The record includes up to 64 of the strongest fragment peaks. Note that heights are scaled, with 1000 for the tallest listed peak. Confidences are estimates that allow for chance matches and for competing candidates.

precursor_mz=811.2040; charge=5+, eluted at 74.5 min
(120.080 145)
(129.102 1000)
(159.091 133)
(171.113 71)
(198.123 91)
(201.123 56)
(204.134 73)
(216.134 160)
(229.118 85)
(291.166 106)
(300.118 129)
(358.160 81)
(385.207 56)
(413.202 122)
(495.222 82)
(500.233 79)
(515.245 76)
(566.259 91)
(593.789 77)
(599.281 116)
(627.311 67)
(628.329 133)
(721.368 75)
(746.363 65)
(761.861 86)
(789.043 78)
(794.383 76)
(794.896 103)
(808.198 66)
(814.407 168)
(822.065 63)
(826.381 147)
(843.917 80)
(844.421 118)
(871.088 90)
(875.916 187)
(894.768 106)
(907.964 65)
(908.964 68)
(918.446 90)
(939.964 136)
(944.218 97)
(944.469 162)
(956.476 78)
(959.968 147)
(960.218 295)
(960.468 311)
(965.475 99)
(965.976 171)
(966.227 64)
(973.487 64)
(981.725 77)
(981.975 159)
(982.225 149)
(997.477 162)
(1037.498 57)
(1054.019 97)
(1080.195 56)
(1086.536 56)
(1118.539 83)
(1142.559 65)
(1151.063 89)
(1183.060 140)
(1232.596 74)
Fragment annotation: {"imm(F)": 120.080, "y1-H2O+": 129.102, "imm(W)": 159.091, "b2-H2O+": 198.123, "internal DL-CO": 201.123, "y2+": 204.134, "b2+": 216.134, "internal DL": 229.118, "y3+": 291.166, "internal PSD": 300.118, "internal EDL": 358.160, "internal PSDL": 413.202, "y5+": 495.222, "b5+": 515.245, "y6+": 566.259, "b10++": 593.789, "internal PSDLW": 599.281, "b6+": 628.329, "b13++": 721.368, "y14++": 761.861, "y21+++": 789.043, "y15-CH4SO++": 794.383, "b14++": 794.896, "b7+": 814.407, "y22+++": 822.065, "y15++": 826.381, "y16-CH4SO++": 843.917, "y16-CH4SO++ iso1": 844.421, "y23+++": 871.088, "y16++": 875.916, "y24+++": 894.768, "y17-CH4SO++": 907.964, "b16++": 908.964, "y25+++": 918.446, "y17++": 939.964, "y18-CH4SO++": 965.475, "y18-CH4SO++ iso1": 965.976, "b17++": 973.487, "y18++": 997.477, "y28+++": 1037.498, "y19++": 1054.019, "y29+++": 1080.195, "y20-CH4SO++": 1086.536, "y20++": 1118.539, "y21-CH4SO++": 1151.063, "y21++": 1183.060, "y22++": 1232.596}
Likeliest peptide: KSPSDLWKEDLAAFVEELDKVESQEREDVLAGM[Oxidation]SGK
Confidence: confident, 99%
Calculated monoisotopic mass: 4050.9732 Da
Precursor mass error: +2.6 ppm
Share of listed intensity explained: 74%
Bond coverage: 22 of 35
Organism: Homo sapiens
Neutral mass: 4050.984 Da

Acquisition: Species of origin: Homo sapiens. Recorded for this sample: clinical group: histologically normal; time: fetal; material: heart; extract: basic reversed-phase peptide fractionation; method: basic reversed-phase fractionation, LTQ Orbitrap Elite; fraction: 07. The protease here was trypsin. The spectra were recorded with HCD fragmentation.